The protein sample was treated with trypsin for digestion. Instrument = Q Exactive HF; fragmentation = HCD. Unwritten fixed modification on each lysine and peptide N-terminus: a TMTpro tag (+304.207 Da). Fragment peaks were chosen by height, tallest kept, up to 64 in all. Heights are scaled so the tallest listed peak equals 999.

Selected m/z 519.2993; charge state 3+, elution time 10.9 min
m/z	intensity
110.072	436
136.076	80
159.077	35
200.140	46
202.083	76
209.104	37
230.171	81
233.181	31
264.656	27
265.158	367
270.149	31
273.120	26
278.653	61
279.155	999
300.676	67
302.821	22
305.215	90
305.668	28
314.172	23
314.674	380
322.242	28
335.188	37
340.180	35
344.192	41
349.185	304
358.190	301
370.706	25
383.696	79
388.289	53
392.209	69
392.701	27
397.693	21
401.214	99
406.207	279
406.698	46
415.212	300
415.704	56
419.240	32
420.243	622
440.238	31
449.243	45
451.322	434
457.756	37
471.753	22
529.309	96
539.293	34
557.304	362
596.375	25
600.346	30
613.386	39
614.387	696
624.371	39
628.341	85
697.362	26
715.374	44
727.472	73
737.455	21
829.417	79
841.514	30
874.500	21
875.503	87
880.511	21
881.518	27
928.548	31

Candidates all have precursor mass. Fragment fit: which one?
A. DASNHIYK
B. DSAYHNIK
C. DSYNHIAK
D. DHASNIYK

D: DHASNIYK. Ion types: b and y; matched: 7 for A, 2 for B, 2 for C and 15 for D.

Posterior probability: 99%
Fragment ions: [(110.072, "imm H"), (136.076, "imm Y"), (159.077, "AS internal"), (202.083, "SN internal"), (209.104, "HA internal"), (270.149, "b2-H2O 2+"), (273.120, "ASN internal"), (279.155, "b2 2+"), (305.215, "cleaved tag"), (305.668, "b3-H2O 2+"), (314.674, "b3 2+"), (349.185, "b4-H2O 2+"), (358.190, "b4 2+"), (406.207, "b5-H2O 2+"), (406.698, "b5-NH3 2+"), (415.212, "b5 2+"), (420.243, "b1"), (451.322, "y1"), (471.753, "b6 2+"), (529.309, "a2"), (539.293, "b2-H2O"), (557.304, "b2"), (596.375, "y2-H2O"), (600.346, "a3"), (614.387, "y2"), (628.341, "b3"), (697.362, "b4-H2O"), (715.374, "b4"), (727.472, "y3"), (829.417, "b5"), (841.514, "y4"), (928.548, "y5")]